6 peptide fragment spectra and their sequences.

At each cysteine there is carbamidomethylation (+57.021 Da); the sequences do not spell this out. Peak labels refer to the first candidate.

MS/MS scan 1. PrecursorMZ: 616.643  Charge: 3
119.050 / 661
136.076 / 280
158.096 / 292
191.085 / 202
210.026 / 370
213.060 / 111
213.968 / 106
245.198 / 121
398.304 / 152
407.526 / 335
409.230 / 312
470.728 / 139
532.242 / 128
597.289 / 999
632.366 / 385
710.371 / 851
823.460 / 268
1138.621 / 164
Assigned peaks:
  409.230 y_3+
  597.289 y_5+
  710.371 y_6+
  823.460 y_7+
  1138.621 y_10+
  191.085 a_2+
  136.076 imm. Y
Hits:
  MSAYSGITDVIIGMPHR (confidence 0.90)
Explained intensity: 52%
Observed mass: 1846.907 Da

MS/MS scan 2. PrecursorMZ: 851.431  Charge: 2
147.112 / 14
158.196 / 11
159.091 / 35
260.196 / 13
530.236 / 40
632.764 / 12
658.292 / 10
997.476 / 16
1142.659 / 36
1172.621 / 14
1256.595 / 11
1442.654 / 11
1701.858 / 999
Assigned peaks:
  147.112 y_1+
  260.196 y_2+
  1172.621 y_10+
  530.236 b_4+
  658.292 b_5+
  997.476 b_8+
  1256.595 b_11+
  1442.654 b_12+
  1701.858 precursor+
  159.091 imm. W
Hits:
  (pyro)-QRFDQPLEASTWLK (confidence 0.90)
Explained intensity: 95%
Observed mass: 1700.847 Da

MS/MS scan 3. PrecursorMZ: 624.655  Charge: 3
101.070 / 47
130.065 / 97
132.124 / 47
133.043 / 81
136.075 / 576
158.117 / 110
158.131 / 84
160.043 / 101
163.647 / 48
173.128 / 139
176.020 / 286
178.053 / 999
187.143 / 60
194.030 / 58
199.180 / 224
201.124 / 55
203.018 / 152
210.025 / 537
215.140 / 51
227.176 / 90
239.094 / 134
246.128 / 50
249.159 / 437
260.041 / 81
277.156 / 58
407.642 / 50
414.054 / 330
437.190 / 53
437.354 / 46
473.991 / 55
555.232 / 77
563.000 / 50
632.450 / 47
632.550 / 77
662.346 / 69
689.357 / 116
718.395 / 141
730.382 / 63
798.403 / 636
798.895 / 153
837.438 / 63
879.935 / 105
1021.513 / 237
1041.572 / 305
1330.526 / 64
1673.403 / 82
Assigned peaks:
  730.382 y_6+
  1041.572 y_9+
  718.395 y_13++
  798.403 y_14++
  879.935 y_15++
  277.156 b_2+
  437.190 b_3+
  249.159 a_2+
  133.043 imm. C(cam)
  136.075 imm. Y
Hits:
  LYCLSGHPTLPCNVLK (confidence 0.90)
Explained intensity: 33%
Observed mass: 1870.943 Da

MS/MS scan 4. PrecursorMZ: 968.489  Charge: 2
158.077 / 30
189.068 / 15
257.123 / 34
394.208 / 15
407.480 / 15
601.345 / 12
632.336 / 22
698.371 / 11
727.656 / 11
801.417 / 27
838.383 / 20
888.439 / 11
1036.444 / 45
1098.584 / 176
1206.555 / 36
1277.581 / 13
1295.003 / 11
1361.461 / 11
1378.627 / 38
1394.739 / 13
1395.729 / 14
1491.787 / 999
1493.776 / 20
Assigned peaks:
  801.417 y_7+
  1098.584 y_10+
  1394.739 y_13+
  1491.787 y_14+
  189.068 b_2+
  838.383 b_8+
  257.123 internal QQ
  394.208 internal QPPA
Hits:
  GMQQPPAQPLSSSQPNLR (confidence 0.90)
Explained intensity: 81%
Observed mass: 1934.963 Da

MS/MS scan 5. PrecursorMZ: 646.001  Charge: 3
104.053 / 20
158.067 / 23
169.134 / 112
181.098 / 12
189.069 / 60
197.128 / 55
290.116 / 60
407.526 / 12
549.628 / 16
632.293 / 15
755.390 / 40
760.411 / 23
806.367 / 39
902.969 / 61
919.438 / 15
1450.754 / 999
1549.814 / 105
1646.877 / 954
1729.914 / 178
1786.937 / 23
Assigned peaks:
  760.411 y_7+
  1450.754 y_13+
  1549.814 y_14+
  1646.877 y_15+
  549.628 y_15+++
  902.969 y_17++
  189.069 b_2+
  290.116 b_3+
  1729.914 y_16-H2O+
  1786.937 y_17-H2O+
  169.134 internal PV-CO
  197.128 internal PV
  104.053 imm. M
Hits:
  MGTPVPRPPQDMGQIGVR (confidence 0.90)
Explained intensity: 94%
Observed mass: 1934.981 Da

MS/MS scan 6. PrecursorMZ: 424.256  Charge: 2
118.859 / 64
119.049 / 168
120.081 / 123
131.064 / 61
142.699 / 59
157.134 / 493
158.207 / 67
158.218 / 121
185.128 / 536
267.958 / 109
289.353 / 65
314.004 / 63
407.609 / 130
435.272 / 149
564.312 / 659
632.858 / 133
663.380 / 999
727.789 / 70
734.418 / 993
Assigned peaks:
  435.272 y_3+
  564.312 y_4+
  663.380 y_5+
  734.418 y_6+
  185.128 b_2+
  157.134 a_2+
  120.081 imm. F
Hits:
  IAVEFLR (confidence 0.99)
Explained intensity: 78%
Observed mass: 846.497 Da

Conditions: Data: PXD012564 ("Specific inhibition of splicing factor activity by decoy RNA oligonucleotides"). Organism: Homo sapiens. The digestion used trypsin. The instrument in this experiment was Q Exactive. Peaks come from MaxQuant's processed lists, in which most multiply charged fragments are given as 1+.